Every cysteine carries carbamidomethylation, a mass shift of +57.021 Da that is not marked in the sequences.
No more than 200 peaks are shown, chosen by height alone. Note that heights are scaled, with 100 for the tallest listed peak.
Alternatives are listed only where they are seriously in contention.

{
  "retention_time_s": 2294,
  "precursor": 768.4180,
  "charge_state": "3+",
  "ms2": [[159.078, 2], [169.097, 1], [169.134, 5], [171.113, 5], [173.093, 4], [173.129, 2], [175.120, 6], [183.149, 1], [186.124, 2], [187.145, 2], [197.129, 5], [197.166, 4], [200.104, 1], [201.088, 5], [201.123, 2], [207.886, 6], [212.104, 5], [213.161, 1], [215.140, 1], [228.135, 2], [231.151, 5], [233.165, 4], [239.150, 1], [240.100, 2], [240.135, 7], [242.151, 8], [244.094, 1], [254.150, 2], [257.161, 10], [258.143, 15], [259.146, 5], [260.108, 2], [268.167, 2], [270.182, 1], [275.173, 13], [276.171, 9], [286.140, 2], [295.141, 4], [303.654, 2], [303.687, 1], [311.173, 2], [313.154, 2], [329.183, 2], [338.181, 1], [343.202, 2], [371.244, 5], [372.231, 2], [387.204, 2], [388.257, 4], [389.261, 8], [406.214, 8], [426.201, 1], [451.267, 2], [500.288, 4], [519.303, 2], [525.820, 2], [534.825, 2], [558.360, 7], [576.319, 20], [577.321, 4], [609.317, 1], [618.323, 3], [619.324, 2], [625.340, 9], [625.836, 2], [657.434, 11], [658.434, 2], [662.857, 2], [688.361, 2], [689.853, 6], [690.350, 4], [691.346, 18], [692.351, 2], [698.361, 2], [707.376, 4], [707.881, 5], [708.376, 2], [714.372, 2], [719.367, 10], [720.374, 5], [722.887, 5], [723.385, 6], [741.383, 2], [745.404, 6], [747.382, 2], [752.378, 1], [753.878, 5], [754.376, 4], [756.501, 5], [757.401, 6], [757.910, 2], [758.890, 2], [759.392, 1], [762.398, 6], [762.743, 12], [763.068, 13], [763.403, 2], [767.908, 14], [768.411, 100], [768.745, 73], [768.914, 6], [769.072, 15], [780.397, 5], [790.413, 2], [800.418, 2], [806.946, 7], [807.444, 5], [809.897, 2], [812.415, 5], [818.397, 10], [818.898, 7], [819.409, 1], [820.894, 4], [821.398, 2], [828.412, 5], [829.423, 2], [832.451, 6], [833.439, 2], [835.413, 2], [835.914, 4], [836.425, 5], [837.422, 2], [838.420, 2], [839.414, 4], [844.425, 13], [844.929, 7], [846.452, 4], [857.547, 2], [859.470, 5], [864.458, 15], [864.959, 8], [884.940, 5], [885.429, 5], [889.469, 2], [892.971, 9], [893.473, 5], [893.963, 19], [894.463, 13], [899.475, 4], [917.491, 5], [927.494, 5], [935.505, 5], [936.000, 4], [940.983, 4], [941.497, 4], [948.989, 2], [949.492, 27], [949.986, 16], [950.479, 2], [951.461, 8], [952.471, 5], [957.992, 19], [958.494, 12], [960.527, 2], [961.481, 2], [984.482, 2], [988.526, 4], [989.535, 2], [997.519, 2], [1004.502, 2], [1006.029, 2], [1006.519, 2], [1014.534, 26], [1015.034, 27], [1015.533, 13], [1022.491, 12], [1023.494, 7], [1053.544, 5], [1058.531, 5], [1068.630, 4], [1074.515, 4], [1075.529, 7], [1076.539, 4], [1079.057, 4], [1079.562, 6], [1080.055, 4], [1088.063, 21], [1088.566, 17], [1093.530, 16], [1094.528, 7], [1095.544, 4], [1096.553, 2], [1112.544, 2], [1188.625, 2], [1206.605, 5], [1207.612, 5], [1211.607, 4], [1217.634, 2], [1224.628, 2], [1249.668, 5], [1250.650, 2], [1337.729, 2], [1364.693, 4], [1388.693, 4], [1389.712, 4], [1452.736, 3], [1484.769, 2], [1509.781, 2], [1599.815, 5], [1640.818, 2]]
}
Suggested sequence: KFIQVQDQVGRDVVN(+0.98)GLMQK (firm)
Elemental formula: C100H167N29O31S
Mass error: +9.5 ppm
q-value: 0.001
Peak identities: 275.173: y2 | 406.214: y3 | 519.303: y4 | 576.319: y5 | 691.346: y6 | 790.413: y7 | 1004.502: y9 | 1217.634: y11 | 609.317: y11^2 | 722.887: y13^2 | 780.397: y14^2 | 844.425: y15^2 | 893.963: y16^2 | 957.992: y17^2 | 1014.534: y18^2 | 1088.063: y19^2 | 276.171: b2 | 389.261: b3 | 859.470: b7 | 707.881: b12^2 | 806.946: b14^2 | 864.458: b15^2 | 892.971: b16^2 | 1079.057: b19^2 | 257.161: y2-H2O | 258.143: y2-NH3 | 714.372: y13-NH3^2 | 835.413: y15-H2O^2 | 835.914: y15-NH3^2 | 948.989: y17-H2O^2 | 1079.562: y19-NH3^2 | 371.244: b3-H2O | 372.231: b3-NH3 | 186.124: b3-H2O^2 | 500.288: b4-NH3 | 1006.029: b18-H2O^2 | 762.743: precursor-NH3^3 | 768.411: precursor^3 | 171.113: int. GL | 228.135: int. QV | 242.151: int. IQ | 244.094: int. QD | 260.108: int. MQ | 286.140: int. N(+0.98)GL | 259.146: y2-NH3 M+1 | 577.321: y5 M+1 | 692.351: y6 M+1 | 723.385: y13^2 M+1 | 768.745: precursor^3 M+1 | 807.444: b14^2 M+1 | 844.929: y15^2 M+1 | 864.959: b15^2 M+1 | 893.473: b16^2 M+1 | 894.463: y16^2 M+1 | 958.494: y17^2 M+1 | 1015.034: y18^2 M+1 | 1015.533: y18^2 M+2 | 1080.055: y19-NH3^2 M+1 | 1088.566: y19^2 M+1

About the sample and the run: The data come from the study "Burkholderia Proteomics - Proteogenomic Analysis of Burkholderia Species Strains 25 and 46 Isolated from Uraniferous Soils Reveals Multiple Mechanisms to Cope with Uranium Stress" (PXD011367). Organism(s): Burkholderia sp. H5.7(2011). Experimental condition: strain: SRS-46; genome: SAMN08567954; material: cells; treatment: uranyl nitrate; dose: 1000 µM uranium; time: 1 day; medium: 4 M medium with 0.04% yeast extract. The digest was prepared with trypsin. The instrument in this experiment was Q Exactive.